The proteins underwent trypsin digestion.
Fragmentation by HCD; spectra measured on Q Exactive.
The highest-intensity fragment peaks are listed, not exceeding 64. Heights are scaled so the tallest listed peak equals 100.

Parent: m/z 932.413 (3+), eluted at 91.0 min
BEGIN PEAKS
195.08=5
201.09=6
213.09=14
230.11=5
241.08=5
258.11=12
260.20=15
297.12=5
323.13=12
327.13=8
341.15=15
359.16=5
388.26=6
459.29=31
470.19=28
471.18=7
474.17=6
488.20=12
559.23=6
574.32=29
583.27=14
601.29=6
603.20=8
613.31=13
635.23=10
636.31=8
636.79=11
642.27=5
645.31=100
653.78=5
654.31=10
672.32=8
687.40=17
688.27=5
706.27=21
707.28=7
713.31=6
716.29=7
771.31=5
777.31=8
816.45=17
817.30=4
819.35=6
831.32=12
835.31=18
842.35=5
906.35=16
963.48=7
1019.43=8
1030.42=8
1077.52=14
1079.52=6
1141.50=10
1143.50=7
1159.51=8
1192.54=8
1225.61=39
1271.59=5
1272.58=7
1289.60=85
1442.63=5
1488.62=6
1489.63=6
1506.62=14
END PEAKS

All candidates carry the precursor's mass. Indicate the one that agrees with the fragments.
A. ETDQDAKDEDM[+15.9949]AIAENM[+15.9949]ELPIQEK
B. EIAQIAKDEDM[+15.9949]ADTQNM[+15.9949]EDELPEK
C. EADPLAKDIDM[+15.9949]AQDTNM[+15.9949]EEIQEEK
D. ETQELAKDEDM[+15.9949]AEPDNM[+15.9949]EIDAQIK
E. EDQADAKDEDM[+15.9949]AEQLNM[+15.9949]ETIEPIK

ETQELAKDEDM[+15.9949]AEPDNM[+15.9949]EIDAQIK, option D. Per candidate, the matched b and y ions number 0 for A, 0 for B, 1 for C, 18 for D and 2 for E.

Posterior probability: 0.99
Identified fragments: internal-AE = 201.09, b_2-H2O = 213.09, internal-TQ = 230.11, internal-QE = 258.11, y_2 = 260.20, internal-PDN = 327.13, b_3-H2O = 341.15, b_3 = 359.16, y_3 = 388.26, y_4 = 459.29, b_4-H2O = 470.19, internal-PDNM[+15.9949] = 474.17, b_4 = 488.20, y_5 = 574.32, b_5-H2O = 583.27, b_5 = 601.29, internal-PDNM[+15.9949]E = 603.20, y_11-CH4SO++ = 613.31, y_11-NH3++ = 636.79, y_11++ = 645.31, b_11++ = 653.78, b_6-H2O = 654.31, b_6 = 672.32, y_6 = 687.40, internal-PDNM[+15.9949]EI = 716.29, y_7 = 816.45, y_8 = 963.48, y_9 = 1077.52, b_10-H2O = 1141.50, b_10 = 1159.51, y_10 = 1192.54, y_11-CH4SO = 1225.61, y_11-H2O = 1271.59, y_11-NH3 = 1272.58, y_11 = 1289.60, b_13-CH4SO = 1442.63, b_13-H2O = 1488.62, b_13-H2O isotope = 1489.63, b_13 = 1506.62